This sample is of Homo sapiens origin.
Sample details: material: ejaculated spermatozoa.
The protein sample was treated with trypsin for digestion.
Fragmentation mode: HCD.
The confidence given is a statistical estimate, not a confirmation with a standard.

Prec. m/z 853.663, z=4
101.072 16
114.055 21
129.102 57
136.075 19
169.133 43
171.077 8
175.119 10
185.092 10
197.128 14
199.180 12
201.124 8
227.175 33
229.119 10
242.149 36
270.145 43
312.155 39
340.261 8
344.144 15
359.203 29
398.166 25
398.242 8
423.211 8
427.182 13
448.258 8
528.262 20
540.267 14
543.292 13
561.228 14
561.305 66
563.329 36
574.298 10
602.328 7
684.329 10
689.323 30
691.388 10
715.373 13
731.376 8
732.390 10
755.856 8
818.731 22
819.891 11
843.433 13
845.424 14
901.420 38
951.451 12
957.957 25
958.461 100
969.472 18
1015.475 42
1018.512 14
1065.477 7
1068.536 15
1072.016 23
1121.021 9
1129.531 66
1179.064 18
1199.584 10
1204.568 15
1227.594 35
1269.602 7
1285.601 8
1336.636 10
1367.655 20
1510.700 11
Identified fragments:
y4	563.329
y5 +Q	691.388
y7 +DY	969.472
y8 +V	1068.536
y9 +M	1199.584
y10 +H	1336.636
y12 +SS	1510.700
y12^2	755.856
y13^2 +Q	819.891
y14^2 +Y	901.420
y15^2 +I	957.957
y16^2 +D	1015.475
y17^2 +L	1072.016
y18^2 +D	1129.531
y19^2 +V	1179.064
y20^2 +P	1227.594
y20^3	818.731
b1 +[Acetyl]-A	114.055
b2 +G	171.077
b3 +V	270.145
b4 +K	398.242
b5 +Y	561.305
b7 +PG	715.373
b8 +Q	843.433
b9 +D	958.461
b10^2 +P	528.262
b12 +VD	1269.602
b17^2	951.451
y1-18	129.102
y18-17^2	1121.021
b5-18	543.292
a3	242.149
internal-PV-28	169.133
internal-PV	197.128
internal-DL-28	201.124
internal-DL	229.119
internal-DPV	312.155
internal-DLD	344.144
internal-PGQD	398.166
internal-DPVD	427.182
internal-GVKY	448.258
internal-PVDLD	540.267
imm. Q	101.072
imm. Y	136.075
Candidates:
  [Acetyl]-AGVKYPGQDPVDLDIYQSSHMVDYQPYRK (0.99)
Bond coverage: 22 of 28 | Protein's organism: Homo sapiens | Residues whose order the peaks leave open: P6-G7, D23-Y24, P26-K29